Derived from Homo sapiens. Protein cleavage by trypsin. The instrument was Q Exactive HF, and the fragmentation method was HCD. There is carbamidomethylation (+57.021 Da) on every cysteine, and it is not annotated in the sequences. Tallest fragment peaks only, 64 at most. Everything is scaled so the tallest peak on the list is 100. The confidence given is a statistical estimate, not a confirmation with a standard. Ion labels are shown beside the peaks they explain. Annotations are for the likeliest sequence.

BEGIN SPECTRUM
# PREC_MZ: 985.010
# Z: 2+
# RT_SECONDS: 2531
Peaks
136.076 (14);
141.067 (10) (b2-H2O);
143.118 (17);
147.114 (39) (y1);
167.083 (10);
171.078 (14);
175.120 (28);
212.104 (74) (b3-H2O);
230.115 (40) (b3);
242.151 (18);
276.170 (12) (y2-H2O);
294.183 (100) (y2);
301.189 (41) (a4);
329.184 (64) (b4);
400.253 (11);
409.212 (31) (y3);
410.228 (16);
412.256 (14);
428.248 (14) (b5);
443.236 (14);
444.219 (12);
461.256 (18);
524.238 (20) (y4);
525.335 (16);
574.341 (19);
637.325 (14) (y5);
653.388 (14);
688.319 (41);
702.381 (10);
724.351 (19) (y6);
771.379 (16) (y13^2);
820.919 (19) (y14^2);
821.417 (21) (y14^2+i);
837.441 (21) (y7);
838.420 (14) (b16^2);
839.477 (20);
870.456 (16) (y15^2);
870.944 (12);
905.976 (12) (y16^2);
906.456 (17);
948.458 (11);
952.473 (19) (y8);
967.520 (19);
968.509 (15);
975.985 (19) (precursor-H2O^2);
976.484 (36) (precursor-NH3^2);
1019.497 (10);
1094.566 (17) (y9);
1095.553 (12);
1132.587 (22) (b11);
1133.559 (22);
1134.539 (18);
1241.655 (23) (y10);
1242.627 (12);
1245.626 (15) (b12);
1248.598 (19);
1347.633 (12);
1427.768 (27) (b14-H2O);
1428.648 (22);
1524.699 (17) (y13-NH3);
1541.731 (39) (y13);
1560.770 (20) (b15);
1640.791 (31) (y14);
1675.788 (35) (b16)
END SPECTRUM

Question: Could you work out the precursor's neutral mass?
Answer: It comes to 1968.005 Da, via (m/z − 1.00728) × 2.

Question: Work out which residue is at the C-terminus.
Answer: Lysine (K)

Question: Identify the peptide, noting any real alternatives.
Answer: GTAVVNGEFK(+14.02)DLSLDDFK [fairly high, 85%]